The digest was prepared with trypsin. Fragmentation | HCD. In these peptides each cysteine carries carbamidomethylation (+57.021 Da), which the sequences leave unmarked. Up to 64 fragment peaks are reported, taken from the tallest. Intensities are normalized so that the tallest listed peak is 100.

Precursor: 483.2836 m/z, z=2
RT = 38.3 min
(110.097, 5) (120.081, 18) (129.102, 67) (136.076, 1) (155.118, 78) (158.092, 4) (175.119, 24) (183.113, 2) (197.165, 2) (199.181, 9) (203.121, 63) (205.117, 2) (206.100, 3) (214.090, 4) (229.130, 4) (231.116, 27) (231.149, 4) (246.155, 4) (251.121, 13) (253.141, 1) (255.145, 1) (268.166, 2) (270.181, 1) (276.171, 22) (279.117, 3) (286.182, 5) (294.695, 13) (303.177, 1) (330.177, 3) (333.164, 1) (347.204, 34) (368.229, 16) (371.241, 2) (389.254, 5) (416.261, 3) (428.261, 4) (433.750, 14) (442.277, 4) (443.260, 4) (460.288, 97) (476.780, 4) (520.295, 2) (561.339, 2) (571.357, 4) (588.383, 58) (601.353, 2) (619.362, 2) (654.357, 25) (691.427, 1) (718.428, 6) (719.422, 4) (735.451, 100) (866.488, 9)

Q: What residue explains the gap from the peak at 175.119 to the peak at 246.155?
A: The separation is 71.036, consistent with alanine (A) at residue mass 71.037.

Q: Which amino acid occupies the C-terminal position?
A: The residue is arginine (R).

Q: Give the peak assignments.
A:
  175.119 y1 +R
  246.155 y2 +A
  347.204 y3 +T
  460.288 y4 +I
  588.383 y5 +K
  294.695 y5^2
  735.451 y6 +F
  368.229 y6^2
  866.488 y7 +M
  433.750 y7^2
  231.116 b2 +VM
  619.362 b5 +FKI
  158.092 y1-17
  229.130 y2-17
  330.177 y3-17
  442.277 y4-18
  443.260 y4-17
  571.357 y5-17
  286.182 y5-17^2
  718.428 y6-17
  601.353 b5-18
  203.121 a2
  251.121 int(MF-28)
  276.171 int(FK)
  279.117 int(MF)
  389.254 int(FKI)
  520.295 int(MFKI)
  120.081 immonium F

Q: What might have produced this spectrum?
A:
- VMFKITAR, probability 0.99

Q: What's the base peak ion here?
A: m/z 735.451 is labelled y6, which refers to the last 6 residues (FKITAR), charge 1+.

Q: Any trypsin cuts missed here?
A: 1, located after K4.

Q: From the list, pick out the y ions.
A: y1, y2, y3, y4, y5, y6 and y7.

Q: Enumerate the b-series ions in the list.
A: b2 and b5.